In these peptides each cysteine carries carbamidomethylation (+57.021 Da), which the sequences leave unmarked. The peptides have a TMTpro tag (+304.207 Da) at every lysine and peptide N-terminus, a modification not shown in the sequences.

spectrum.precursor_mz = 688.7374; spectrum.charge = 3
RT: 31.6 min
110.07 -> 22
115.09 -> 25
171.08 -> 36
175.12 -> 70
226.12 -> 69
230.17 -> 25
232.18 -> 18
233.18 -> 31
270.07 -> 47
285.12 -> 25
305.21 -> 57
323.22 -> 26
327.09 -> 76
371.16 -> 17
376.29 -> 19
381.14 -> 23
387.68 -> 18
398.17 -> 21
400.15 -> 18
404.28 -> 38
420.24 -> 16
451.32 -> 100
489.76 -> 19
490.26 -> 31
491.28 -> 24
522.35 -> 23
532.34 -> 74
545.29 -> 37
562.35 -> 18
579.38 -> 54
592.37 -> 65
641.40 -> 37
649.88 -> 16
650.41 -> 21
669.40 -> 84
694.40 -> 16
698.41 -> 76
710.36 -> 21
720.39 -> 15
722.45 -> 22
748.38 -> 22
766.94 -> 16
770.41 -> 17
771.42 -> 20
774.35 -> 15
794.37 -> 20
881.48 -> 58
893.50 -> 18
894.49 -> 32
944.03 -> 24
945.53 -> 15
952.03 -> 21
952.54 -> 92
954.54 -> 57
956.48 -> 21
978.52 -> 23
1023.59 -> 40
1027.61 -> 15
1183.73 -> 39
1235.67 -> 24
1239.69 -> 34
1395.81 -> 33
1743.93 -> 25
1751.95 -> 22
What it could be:
1. VQHPN(deam)GNKEK	99%
Calculated mass: 2063.1945 Da; Explained intensity: 35%; Cleavages seen: 6 of 9; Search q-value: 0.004; Protein: Immunoglobulin heavy constant mu (IGHM, P01871); Measured neutral mass: 2063.190 Da
Matched peaks:
110.07 -> 22 <imm H>
115.09 -> 25 <none>
171.08 -> 36 <none>
175.12 -> 70 <none>
226.12 -> 69 <none>
230.17 -> 25 <none>
232.18 -> 18 <none>
233.18 -> 31 <none>
270.07 -> 47 <none>
285.12 -> 25 <none>
305.21 -> 57 <tag ion>
323.22 -> 26 <none>
327.09 -> 76 <none>
371.16 -> 17 <none>
376.29 -> 19 <a1>
381.14 -> 23 <none>
387.68 -> 18 <none>
398.17 -> 21 <none>
400.15 -> 18 <none>
404.28 -> 38 <b1>
420.24 -> 16 <none>
451.32 -> 100 <y1>
489.76 -> 19 <none>
490.26 -> 31 <none>
491.28 -> 24 <none>
522.35 -> 23 <none>
532.34 -> 74 <b2>
545.29 -> 37 <none>
562.35 -> 18 <y2-H2O>
579.38 -> 54 <none>
592.37 -> 65 <y5++>
641.40 -> 37 <a3>
649.88 -> 16 <y6++>
650.41 -> 21 <none>
669.40 -> 84 <b3>
694.40 -> 16 <none>
698.41 -> 76 <y7++>
710.36 -> 21 <none>
720.39 -> 15 <none>
722.45 -> 22 <none>
748.38 -> 22 <none>
766.94 -> 16 <y8++>
770.41 -> 17 <none>
771.42 -> 20 <none>
774.35 -> 15 <none>
794.37 -> 20 <none>
881.48 -> 58 <b5>
893.50 -> 18 <none>
894.49 -> 32 <none>
944.03 -> 24 <none>
945.53 -> 15 <none>
952.03 -> 21 <none>
952.54 -> 92 <none>
954.54 -> 57 <none>
956.48 -> 21 <none>
978.52 -> 23 <none>
1023.59 -> 40 <none>
1027.61 -> 15 <none>
1183.73 -> 39 <y5>
1235.67 -> 24 <none>
1239.69 -> 34 <none>
1395.81 -> 33 <y7>
1743.93 -> 25 <none>
1751.95 -> 22 <none>

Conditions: Organism: Homo sapiens. Digestion protease: trypsin. Which instrument and fragmentation? Orbitrap Exploris 480 and HCD.